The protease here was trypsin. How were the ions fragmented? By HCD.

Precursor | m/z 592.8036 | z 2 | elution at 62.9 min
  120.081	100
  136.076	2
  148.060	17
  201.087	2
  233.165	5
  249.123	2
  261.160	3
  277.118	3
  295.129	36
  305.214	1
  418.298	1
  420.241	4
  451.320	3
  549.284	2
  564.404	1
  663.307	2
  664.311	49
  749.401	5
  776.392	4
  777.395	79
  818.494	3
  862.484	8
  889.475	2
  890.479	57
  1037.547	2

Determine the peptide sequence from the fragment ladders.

Precursor record: m/z 592.8036 | charge 2+ | neutral mass 1183.593 Da.

b series read N-terminus first; origin at a proton (1.007):
b1 420.241: +419.234 = D with the terminal +304.21
b2 549.284: +129.043 = E
b3 664.311: +115.027 = D
b4 777.395: +113.084 = L/I
b5 890.479: +113.084 = L/I
b6 1037.547: +147.068 = F
From the end of the b ladder to the whole peptide (MH+, less water): 129.04 = E

The peptide assignment is (tmtpro)-DEDLLFE, for which the calculated mass is 1183.593 Da. The steps do not tell L from I, so the letters chosen there are not shown by the ladders.

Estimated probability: 99%
Peak assignments:
- imm(F), 120.081
- b4, 777.395
- b5, 890.479
- b3, 664.311
- y2, 295.129
- y1, 148.060
- a5, 862.484
- LF-28 internal, 233.165
- a4, 749.401
- b1, 420.241
- y2-18, 277.118
- LF internal, 261.160
- b6, 1037.547
- b2, 549.284
- intact tag, 305.214